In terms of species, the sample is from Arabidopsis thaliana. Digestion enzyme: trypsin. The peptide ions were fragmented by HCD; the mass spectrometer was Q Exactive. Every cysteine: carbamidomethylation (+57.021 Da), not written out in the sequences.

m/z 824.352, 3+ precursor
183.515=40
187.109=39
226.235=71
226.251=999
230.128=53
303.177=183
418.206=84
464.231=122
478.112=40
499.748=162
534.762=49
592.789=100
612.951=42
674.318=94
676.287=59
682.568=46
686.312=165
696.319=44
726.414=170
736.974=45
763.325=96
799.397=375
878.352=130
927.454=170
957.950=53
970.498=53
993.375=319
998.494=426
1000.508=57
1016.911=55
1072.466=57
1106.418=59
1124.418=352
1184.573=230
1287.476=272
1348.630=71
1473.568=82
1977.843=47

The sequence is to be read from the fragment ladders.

A neutral mass of 2470.034 Da follows from the precursor at m/z 824.352 with charge 3+.

With water plus a proton (19.018) as the starting point, the y ladder from the C-terminus reads:
y2 303.177: +284.159 = possibly Q + R
y3 418.206: +115.029 = D
y5 676.287: +258.081 = a gap consistent with E + E
y6 763.325: +87.038 = S
y7 878.352: +115.027 = D
y8 993.375: +115.023 = D
y9 1124.418: +131.043 = M
y10 1287.476: +163.058 = Y
y11 1473.568: +186.092 = W
Step from the final y ion to the whole peptide (MH+): 997.47 = a stretch of undetermined residues

b fragments, read from the N-terminus, starting with one proton (1.007):
b? 686.312: +685.305 = a stretch of undetermined residues
b? 799.397: +113.085 = L/I
b? 927.454: +128.057 = Q
b? 998.494: +71.040 = A
b? 1184.573: +186.079 = W

Together the steps give {685.305}LQAWYMDDS{258.081}D{284.159}, with each open stretch written as its mass. L = Leu or Ile.

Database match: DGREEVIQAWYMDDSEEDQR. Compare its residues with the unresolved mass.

Gap 685.305 -> DGREEV (685.303)
Gap 258.081 -> EE (258.085)
Gap 284.159 -> QR (284.160)
Total: 2470.034 Da calculated, 2470.034 Da from the precursor.

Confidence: very high
Identified fragments: 303.177 [y2]; 418.206 [y3]; 464.231 [b8²⁺]; 499.748 [b9²⁺]; 592.789 [b10²⁺]; 674.318 [b11²⁺]; 676.287 [y5]; 686.312 [b6]; 763.325 [y6]; 799.397 [b7]; 878.352 [y7]; 927.454 [b8]; 970.498 [a9]; 993.375 [y8]; 998.494 [b9]; 1106.418 [y9-H2O]; 1124.418 [y9]; 1184.573 [b10]; 1287.476 [y10]; 1473.568 [y11]